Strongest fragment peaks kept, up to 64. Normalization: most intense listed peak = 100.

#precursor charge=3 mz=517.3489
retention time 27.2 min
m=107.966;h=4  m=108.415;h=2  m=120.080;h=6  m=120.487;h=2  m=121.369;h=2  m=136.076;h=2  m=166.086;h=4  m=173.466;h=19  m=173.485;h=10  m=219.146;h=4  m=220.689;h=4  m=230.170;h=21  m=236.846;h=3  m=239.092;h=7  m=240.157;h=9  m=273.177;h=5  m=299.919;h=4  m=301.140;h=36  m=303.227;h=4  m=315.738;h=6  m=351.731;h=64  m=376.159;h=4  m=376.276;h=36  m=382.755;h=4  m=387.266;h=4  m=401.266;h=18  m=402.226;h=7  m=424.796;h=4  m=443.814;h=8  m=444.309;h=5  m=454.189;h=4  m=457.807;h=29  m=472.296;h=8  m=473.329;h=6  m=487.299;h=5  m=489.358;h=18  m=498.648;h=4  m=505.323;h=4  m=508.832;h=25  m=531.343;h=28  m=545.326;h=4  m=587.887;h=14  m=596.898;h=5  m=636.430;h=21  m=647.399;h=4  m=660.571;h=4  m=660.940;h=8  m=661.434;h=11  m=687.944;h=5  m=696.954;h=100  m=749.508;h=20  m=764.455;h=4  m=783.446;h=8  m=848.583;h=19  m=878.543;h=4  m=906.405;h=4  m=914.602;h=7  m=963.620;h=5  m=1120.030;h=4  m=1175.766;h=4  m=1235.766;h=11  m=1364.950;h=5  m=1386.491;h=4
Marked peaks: 376.276 y1 +K(tmt); 489.358 y2 +L; 636.430 y3 +F; 749.508 y4 +L; 848.583 y5 +V; 424.796 y5²⁺; 963.620 y6 +D; 351.731 b2²⁺ +(tmt)-K(tmt)D; 401.266 b3²⁺ +V; 914.602 b4 +L; 457.807 b4²⁺; 531.343 b5²⁺ +F; 587.887 b6²⁺ +L; 120.080 imm(F); 230.170 tag ion
Ranked matches:
1) (tmt)-K(tmt)DVLFLK(tmt) (99%)
Mods: a TMT 6/10/11-plex tag on the N-terminus, a TMT 6/10/11-plex tag on K1 and a TMT 6/10/11-plex tag on K7
Elemental formula: C66[13C]12H131N12[15N]3O16
Calculated monoisotopic mass: 1549.0212 Da
Mass error: +2.4 ppm
Intensity explained: 43%
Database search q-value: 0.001
Protein: Transmembrane 9 superfamily member (CHLRE_10g439850v5, A8IIL1)
Position in protein: 34-40
Order taken from the database: none

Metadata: The sample comes from Chlamydomonas reinhardtii. Recorded for this sample: material: extracellular vesicles from culture medium. Digestion of the proteins employed trypsin. Peptides were fragmented with HCD and the spectra were recorded on Orbitrap Fusion.